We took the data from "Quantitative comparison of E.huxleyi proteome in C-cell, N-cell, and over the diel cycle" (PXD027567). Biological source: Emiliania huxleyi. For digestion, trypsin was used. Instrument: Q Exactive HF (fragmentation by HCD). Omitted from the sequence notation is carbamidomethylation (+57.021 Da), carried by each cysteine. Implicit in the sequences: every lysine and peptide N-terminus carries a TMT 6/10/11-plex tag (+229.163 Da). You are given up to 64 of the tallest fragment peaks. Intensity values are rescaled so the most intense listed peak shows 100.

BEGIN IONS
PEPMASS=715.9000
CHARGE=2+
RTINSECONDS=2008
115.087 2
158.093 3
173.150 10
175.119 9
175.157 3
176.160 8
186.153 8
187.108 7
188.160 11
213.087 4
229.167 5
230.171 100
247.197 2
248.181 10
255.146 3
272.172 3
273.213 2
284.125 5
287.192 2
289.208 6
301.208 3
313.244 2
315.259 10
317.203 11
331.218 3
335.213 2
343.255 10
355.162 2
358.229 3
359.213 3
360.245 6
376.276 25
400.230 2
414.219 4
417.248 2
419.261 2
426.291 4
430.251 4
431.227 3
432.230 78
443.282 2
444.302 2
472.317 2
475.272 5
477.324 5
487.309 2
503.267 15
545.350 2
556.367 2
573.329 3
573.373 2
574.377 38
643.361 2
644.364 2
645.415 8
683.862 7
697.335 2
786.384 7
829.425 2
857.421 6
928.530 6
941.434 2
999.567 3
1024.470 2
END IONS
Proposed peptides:
1. SDAPDAAPTK	near certain
Elemental formula: C56[13C]8H105N13[15N]2O21
Precursor error: +2.5 ppm
Matched intensity: 66%
Bonds covered: 7 of 9
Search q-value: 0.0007
Measured neutral mass: 1429.785 Da
Fragment assignments:
- 230.171: whole tag
- 432.230: b2
- 574.377: y3
- 376.276: y1
- 503.267: b3
- 317.203: b1
- 645.415: y4
- 786.384: b6
- 289.208: a1
- 928.530: y7
- 857.421: b7
- 475.272: a3
- 477.324: y2
- 284.125: int(DAP)
- 414.219: b2-H2O
- 213.087: int(PD)
- 999.567: y8
- 556.367: y3-H2O
- 355.162: int(APDA)
- 697.335: b5-H2O
- 829.425: a7